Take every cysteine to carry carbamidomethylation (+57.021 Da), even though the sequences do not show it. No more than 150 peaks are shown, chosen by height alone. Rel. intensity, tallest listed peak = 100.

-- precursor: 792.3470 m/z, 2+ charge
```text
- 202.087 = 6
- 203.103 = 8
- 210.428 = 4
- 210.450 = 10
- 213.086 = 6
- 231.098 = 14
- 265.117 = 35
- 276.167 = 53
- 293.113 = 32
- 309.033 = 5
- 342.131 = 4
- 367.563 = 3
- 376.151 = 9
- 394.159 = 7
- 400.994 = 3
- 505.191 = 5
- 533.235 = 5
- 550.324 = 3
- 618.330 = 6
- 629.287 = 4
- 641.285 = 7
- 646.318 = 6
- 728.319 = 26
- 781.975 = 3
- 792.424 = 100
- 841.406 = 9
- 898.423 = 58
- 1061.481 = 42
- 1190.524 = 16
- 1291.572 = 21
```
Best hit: YETEYGLSSYDTR
Confidence: 0.99
Theoretical neutral mass: 1582.6787 Da | Share of listed intensity explained: 68% | Cleavages seen: 8 of 12 | Source protein: Aspartyl/glutamyl-tRNA(Asn/Gln) amidotransferase subunit B (gatB, B1XKN8)
Peak identities:
276.167: y2
641.285: y5
728.319: y6
841.406: y7
898.423: y8
1061.481: y9
1190.524: y10
1291.572: y11
293.113: b2
394.159: b3
376.151: b3-H2O
505.191: b4-H2O
265.117: a2
203.103: internal ET-CO
213.086: internal ET-H2O
231.098: internal ET

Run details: Species in the dataset: Synechococcus sp. and Picosynechococcus sp. PCC 7002. Sample details: strain: PCC 7002; material: cells; medium: A+ medium, 37 °C, continuous light; treatment: biotin-phenol 2.5 mM 30 min then H2O2 10 mM 1 min (APEX2 labelling); extract: streptavidin enrichment of biotinylated proteins, on-bead trypsin digest. Proteins were cut into peptides with trypsin. What were the spectra measured on? Q Exactive HF-X. Processing: isotope clusters collapsed and converted to charge 1; other peaks left as measured.